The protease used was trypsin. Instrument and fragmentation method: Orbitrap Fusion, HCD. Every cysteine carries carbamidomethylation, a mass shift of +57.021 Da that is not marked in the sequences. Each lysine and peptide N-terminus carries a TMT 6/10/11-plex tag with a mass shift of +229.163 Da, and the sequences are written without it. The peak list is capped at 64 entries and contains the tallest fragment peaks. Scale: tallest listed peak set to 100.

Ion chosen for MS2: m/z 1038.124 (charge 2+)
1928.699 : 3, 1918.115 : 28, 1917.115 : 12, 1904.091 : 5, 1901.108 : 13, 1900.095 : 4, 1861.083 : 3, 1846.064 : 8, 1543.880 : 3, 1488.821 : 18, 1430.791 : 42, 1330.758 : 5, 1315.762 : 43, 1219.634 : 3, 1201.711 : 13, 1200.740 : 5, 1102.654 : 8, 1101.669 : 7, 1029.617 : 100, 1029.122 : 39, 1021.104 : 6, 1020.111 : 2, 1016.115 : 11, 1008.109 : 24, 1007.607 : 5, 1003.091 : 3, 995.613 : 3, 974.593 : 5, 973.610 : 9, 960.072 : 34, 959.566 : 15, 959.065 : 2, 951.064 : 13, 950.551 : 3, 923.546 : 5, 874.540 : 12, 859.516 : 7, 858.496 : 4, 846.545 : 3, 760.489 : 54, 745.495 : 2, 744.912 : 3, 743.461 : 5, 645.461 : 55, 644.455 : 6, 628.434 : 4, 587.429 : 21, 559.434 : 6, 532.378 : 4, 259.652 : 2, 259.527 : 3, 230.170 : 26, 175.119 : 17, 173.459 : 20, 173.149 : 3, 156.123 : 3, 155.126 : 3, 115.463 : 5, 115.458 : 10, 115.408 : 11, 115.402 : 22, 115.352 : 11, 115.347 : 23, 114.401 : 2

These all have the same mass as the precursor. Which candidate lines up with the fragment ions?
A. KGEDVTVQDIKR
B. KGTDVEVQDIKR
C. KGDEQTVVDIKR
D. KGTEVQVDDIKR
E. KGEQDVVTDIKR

Result: D, KGTEVQVDDIKR. Number of matched b and y ions: 13 for A, 15 for B, 13 for C, 21 for D and 13 for E.

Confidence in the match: 99%
Fragment annotation: 1029.617 = p-NH3^2+, 645.461 = y3, 760.489 = y4, 1315.762 = b8, 1430.791 = b9, 1029.122 = p-H2O^2+, 230.170 = intact tag, 587.429 = b1, 1488.821 = y11, 175.119 = y1, 951.064 = b11^2+, 1201.711 = y8, 874.540 = b4, 973.610 = b5, 1102.654 = y7, 1101.669 = b6, 644.455 = b2, 559.434 = a1, 743.461 = y4-NH3, 1200.740 = b7, 974.593 = y6, 1330.758 = y9, 532.378 = y2, 628.434 = y3-NH3, 858.496 = y5-NH3, 846.545 = a4, 1543.880 = b10, 744.912 = y11^2+, 745.495 = b3